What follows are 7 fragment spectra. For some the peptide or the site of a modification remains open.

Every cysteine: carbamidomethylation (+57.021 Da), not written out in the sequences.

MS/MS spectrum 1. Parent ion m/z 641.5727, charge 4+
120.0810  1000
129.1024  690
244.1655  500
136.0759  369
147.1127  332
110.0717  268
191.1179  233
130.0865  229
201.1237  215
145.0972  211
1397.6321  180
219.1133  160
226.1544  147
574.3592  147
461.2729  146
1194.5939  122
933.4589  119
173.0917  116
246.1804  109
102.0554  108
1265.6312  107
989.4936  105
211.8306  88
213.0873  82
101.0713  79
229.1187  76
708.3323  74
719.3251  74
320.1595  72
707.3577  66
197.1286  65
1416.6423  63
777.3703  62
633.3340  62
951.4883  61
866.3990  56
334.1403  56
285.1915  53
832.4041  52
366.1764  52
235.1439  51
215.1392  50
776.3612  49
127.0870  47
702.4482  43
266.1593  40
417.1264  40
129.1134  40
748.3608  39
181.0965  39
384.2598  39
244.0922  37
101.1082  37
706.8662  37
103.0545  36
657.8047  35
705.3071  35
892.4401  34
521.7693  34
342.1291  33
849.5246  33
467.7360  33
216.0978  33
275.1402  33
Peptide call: VEHKENELTAFADDDFKLSQVK
Est. probability: 0.99
Alternatives: none close
Interpreted peaks: {"101.0713": "immonium Q", "101.1082": "immonium K", "102.0554": "immonium E", "110.0717": "immonium H", "120.0810": "immonium F", "129.1024": "y1-H2O", "130.0865": "y1-NH3", "147.1127": "y1", "201.1237": "a2", "229.1187": "b2", "246.1804": "y2", "320.1595": "int TAF", "334.1403": "int FAD", "366.1764": "b3", "417.1264": "int ADDD", "461.2729": "y4", "574.3592": "y5", "633.3340": "y11^2", "702.4482": "y6", "706.8662": "y12^2", "849.5246": "y7", "866.3990": "b7", "1194.5939": "y10", "1265.6312": "y11"}

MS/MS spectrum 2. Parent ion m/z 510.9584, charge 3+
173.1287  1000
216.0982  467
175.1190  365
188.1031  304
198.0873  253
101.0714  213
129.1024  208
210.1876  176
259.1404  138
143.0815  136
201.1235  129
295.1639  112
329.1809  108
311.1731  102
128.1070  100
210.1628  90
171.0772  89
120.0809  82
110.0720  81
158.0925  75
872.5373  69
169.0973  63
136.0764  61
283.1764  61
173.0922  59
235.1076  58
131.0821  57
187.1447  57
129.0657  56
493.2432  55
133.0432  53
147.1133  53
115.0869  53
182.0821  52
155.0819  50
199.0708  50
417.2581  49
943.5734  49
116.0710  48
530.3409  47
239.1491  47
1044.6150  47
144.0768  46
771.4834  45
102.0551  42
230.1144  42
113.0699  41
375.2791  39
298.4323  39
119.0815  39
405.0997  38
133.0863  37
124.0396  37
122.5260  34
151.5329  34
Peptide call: TVNTATATQLINKR
Est. probability: 0.99
Alternatives: none close
Interpreted peaks: {"101.0714": "immonium Q", "158.0925": "y1-NH3", "173.1287": "a2", "175.1190": "y1", "201.1235": "b2", "417.2581": "y3", "530.3409": "y4", "771.4834": "y6", "872.5373": "y7", "943.5734": "y8", "1044.6150": "y9"}

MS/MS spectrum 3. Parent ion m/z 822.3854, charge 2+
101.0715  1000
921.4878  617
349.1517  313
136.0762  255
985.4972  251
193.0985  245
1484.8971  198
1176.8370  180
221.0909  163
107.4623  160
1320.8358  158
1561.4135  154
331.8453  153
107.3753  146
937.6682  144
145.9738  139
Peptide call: GYQFYPAVM[Oxidation]HSTAR
Est. probability: 0.60
Alternatives: none close
Interpreted peaks: {"101.0715": "immonium Q", "136.0762": "immonium Y", "193.0985": "a2", "221.0909": "b2", "349.1517": "b3", "921.4878": "y9-CH4SO", "985.4972": "y9"}

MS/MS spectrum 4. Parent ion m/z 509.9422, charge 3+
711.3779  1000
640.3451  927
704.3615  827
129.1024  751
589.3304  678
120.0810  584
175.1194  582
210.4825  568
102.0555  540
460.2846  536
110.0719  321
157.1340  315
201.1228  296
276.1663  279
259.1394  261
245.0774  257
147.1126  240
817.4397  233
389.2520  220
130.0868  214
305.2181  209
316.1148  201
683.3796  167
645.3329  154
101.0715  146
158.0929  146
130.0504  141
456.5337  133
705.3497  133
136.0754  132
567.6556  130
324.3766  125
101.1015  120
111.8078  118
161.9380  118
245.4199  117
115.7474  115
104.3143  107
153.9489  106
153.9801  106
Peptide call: RPVSAEAIDEAITR
Est. probability: 0.99
Alternatives: none close
Interpreted peaks: {"102.0555": "immonium E", "158.0929": "y1-NH3", "175.1194": "y1", "245.0774": "int DE", "259.1394": "y2-NH3", "276.1663": "y2", "316.1148": "int DEA", "389.2520": "y3", "460.2846": "y4", "589.3304": "y5", "640.3451": "b6", "683.3796": "a7", "704.3615": "y6", "711.3779": "b7", "817.4397": "y7"}

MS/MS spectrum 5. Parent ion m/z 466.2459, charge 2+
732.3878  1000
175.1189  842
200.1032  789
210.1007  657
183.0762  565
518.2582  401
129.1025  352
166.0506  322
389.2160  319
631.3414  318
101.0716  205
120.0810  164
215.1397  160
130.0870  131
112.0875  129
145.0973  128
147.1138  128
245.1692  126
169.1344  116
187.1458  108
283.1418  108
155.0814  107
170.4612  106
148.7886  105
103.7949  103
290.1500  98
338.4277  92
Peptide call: AQTLEVDR
Est. probability: 0.99
Alternatives: none close
Interpreted peaks: {"101.0716": "immonium Q", "112.0875": "immonium R-NH3", "175.1189": "y1", "183.0762": "b2-NH3", "187.1458": "int TL-CO", "200.1032": "b2", "215.1397": "int TL", "283.1418": "b3-H2O", "290.1500": "y2", "389.2160": "y3", "518.2582": "y4", "631.3414": "y5", "732.3878": "y6"}

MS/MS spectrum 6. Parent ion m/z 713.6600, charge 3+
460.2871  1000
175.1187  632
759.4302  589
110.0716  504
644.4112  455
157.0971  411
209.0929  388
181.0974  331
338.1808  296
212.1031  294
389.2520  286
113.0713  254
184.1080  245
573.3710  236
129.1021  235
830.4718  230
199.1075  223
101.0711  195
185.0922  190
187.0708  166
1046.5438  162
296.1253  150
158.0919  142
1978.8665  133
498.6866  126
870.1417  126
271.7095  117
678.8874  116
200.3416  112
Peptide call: EPSPPM[Oxidation]GHEDTDADAIATIR
Est. probability: 0.90
Alternatives: none close
Interpreted peaks: {"110.0716": "immonium H", "157.0971": "int PS-CO", "158.0919": "y1-NH3", "175.1187": "y1", "185.0922": "int PS", "187.0708": "int DA", "199.1075": "a2", "209.0929": "b2-H2O", "296.1253": "b3-H2O", "389.2520": "y3", "460.2871": "y4", "573.3710": "y5", "644.4112": "y6", "759.4302": "y7", "830.4718": "y8", "1046.5438": "y10"}

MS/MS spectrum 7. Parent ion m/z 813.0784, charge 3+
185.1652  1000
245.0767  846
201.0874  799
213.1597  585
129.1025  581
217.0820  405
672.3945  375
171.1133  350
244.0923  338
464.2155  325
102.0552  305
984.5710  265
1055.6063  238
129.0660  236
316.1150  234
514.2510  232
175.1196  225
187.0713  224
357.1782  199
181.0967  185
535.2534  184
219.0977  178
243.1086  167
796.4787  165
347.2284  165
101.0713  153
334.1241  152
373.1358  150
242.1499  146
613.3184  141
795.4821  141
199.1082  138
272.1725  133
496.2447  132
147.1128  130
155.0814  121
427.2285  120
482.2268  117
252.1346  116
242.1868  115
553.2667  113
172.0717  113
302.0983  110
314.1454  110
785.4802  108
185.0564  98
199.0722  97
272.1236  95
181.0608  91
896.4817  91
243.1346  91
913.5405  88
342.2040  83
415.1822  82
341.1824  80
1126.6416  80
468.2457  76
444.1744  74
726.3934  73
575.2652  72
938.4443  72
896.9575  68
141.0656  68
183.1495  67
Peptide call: VLEGDVLKPLAGEGNGANGALGADEA
Est. probability: 0.90
Alternatives: none close
Interpreted peaks: {"102.0552": "immonium E", "185.1652": "a2", "201.0874": "y2-H2O", "213.1597": "b2", "219.0977": "y2", "242.1499": "int LAG", "243.1086": "int NGA", "244.0923": "int GEG", "272.1236": "int GDV", "302.0983": "int EGD", "314.1454": "int ANGA", "316.1150": "y3-H2O", "334.1241": "y3", "342.2040": "b3", "357.1782": "int LGAD", "373.1358": "int GADE", "415.1822": "int LEGD", "444.1744": "y5-H2O", "468.2457": "int PLAGE", "496.2447": "b5-H2O", "514.2510": "b5", "575.2652": "y6", "613.3184": "b6"}

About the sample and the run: The sample comes from Cupriavidus necator H16. Enzyme: trypsin. Measurements were performed with Q Exactive HF as the instrument. Charge deconvolution was applied to those fragments whose charge was readable.